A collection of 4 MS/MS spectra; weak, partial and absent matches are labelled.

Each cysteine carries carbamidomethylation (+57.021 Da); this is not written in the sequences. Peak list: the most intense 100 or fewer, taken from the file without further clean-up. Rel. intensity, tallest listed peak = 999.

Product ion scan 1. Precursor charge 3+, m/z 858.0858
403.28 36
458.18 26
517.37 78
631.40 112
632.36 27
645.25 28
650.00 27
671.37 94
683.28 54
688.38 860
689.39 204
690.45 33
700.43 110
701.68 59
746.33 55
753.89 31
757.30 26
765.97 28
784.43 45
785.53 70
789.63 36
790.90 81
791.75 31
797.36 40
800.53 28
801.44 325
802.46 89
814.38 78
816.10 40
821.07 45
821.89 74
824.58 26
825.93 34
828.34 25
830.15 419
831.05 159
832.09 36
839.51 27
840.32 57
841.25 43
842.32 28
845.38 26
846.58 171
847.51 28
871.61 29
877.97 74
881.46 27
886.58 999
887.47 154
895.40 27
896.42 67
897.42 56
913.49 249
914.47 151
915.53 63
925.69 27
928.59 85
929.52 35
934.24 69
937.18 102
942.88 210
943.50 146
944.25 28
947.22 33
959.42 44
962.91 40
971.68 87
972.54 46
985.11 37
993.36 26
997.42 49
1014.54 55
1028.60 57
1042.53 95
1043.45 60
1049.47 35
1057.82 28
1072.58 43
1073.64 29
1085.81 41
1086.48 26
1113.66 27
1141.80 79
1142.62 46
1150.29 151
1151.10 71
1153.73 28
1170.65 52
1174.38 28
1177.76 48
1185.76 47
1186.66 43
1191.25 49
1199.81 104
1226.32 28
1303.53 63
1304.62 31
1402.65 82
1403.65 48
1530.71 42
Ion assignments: 403.28 y3 | 458.18 b5 | 517.37 y4 | 631.40 y5 | 632.36 y5 M+1 | 671.37 y6-NH3 | 683.28 b7-NH3 | 688.38 y6 | 689.39 y6 M+1 | 784.43 y7-NH3 | 797.36 b8-NH3 | 801.44 y7 | 802.46 y7 M+1 | 814.38 b8 | 830.15 b15²⁺ | 886.58 b16²⁺ | 913.49 b9 | 937.18 y16²⁺ | 942.88 b17²⁺ | 971.68 b18²⁺ | 1014.54 b10 | 1042.53 y9 | 1043.45 y9 M+1 | 1150.29 b21²⁺ | 1170.65 y10 | 1199.81 b22²⁺ | 1303.53 b12 | 1304.62 b12 M+1 | 1402.65 b13 | 1403.65 b13 M+1 | 1530.71 b14
Match: NSAGQEINVTCEVQQLLGNNEVR
Probability: 99%
Could also be: -
Mods: only the fixed ones | Precursor mass error: +0.3 ppm

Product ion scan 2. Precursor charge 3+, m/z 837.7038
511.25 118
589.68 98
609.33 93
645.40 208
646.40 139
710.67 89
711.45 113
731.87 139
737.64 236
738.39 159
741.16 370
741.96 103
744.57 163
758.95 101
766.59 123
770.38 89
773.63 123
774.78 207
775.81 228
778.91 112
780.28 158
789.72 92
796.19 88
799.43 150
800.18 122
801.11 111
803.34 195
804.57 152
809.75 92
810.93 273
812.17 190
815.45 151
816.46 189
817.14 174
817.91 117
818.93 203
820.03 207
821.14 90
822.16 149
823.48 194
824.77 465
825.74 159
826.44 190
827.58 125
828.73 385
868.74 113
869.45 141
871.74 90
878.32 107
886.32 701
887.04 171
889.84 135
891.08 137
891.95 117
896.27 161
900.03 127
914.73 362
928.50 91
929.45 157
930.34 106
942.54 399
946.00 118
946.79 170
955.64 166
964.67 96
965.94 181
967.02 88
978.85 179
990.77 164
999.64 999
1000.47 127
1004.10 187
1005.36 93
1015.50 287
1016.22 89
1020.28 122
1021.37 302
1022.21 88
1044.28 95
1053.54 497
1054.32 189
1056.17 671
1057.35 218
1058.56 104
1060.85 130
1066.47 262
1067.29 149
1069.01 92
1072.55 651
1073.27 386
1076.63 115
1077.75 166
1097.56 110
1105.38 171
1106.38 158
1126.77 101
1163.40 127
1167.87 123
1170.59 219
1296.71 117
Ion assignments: 942.54 y15²⁺ | 955.64 b16²⁺ | 999.64 y8 or y16²⁺ | 1021.37 b9 | 1022.21 b9 M+1 | 1056.17 y17²⁺
Match: GEDVLNM(+15.99)DMNDFDHIM(+15.99)SINLR
Probability: 50%
Could also be: GEDVLNM(+15.99)DM(+15.99)NDFDHIMSINLR (prob. 35%); GEDVLNMDM(+15.99)NDFDHIM(+15.99)SINLR (prob. 15%)

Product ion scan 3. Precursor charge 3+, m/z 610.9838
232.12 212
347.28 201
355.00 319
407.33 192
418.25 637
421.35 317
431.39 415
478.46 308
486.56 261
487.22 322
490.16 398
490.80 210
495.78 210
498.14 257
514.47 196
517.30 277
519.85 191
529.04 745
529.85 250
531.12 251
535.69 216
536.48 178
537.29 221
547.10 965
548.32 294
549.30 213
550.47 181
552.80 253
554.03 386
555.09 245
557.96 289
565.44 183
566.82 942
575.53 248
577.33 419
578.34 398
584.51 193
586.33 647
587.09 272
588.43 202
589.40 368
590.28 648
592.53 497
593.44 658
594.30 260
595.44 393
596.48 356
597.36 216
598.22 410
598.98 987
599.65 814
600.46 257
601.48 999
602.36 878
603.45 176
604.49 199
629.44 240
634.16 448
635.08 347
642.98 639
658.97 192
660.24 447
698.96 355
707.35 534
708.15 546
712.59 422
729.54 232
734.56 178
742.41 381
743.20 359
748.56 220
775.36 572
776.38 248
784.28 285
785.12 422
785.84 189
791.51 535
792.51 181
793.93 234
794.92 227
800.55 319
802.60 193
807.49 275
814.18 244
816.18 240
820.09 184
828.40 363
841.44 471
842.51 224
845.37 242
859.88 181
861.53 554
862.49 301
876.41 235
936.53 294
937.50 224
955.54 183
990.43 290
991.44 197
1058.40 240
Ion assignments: 232.12 y2 | 418.25 y4 | 421.35 b7²⁺ | 478.46 b8²⁺ | 495.78 y9²⁺ | 519.85 b9-H2O²⁺ | 529.04 b9²⁺ | 547.10 y5 | 577.33 b5-H2O or b10-H2O²⁺ | 586.33 b10²⁺ | 642.98 b11²⁺ | 660.24 y6 | 707.35 b12²⁺ | 742.41 b6 | 775.36 y7 | 776.38 y7 M+1 | 800.55 b14²⁺ | 841.44 b7 | 842.51 b7 M+1 | 859.88 y15²⁺ | 876.41 y8 | 955.54 b8 | 990.43 y9 | 991.44 y9 M+1
Match: IDRLPFVNTDLEADGR
Probability: 99%
Could also be: -
Mods: none | Precursor mass error: +1.3 ppm

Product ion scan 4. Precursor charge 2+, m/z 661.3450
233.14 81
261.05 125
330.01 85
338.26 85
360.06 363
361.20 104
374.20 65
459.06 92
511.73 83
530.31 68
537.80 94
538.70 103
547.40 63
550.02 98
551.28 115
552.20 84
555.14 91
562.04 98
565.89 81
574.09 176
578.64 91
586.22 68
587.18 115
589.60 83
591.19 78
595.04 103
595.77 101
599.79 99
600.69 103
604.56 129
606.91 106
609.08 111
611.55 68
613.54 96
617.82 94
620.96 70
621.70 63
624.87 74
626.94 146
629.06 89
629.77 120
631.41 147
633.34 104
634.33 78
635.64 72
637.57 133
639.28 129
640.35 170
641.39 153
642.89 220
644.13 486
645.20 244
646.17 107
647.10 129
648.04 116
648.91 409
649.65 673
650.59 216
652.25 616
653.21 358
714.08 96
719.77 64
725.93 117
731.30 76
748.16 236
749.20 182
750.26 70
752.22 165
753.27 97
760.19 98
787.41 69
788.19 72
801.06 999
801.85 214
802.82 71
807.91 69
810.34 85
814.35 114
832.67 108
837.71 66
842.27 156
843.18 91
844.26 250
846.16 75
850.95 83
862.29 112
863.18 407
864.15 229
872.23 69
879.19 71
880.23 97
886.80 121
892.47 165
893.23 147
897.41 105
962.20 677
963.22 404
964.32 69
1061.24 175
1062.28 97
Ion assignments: 261.05 b2 | 360.06 b3 | 361.20 b3 M+1 | 374.20 y3 | 459.06 b4 | 574.09 b5 | 652.25 prec-H2O²⁺ | 731.30 y6-NH3 | 748.16 y6 | 846.16 y7-NH3 | 863.18 y7 | 864.15 y7 M+1 | 962.20 y8 | 963.22 y8 M+1 | 1061.24 y9
Match: M(+15.99)LVVDPYNNLK
Probability: 99%
Could also be: -
Mods: oxidation on M1 | Precursor mass error: +0.5 ppm

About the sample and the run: Sampled organism(s): Ceratopteris richardii. Peptides were produced with trypsin as the protease. MS/MS acquired on Orbitrap Fusion. Fragment masses are of low resolution, good to about 0.5 m/z.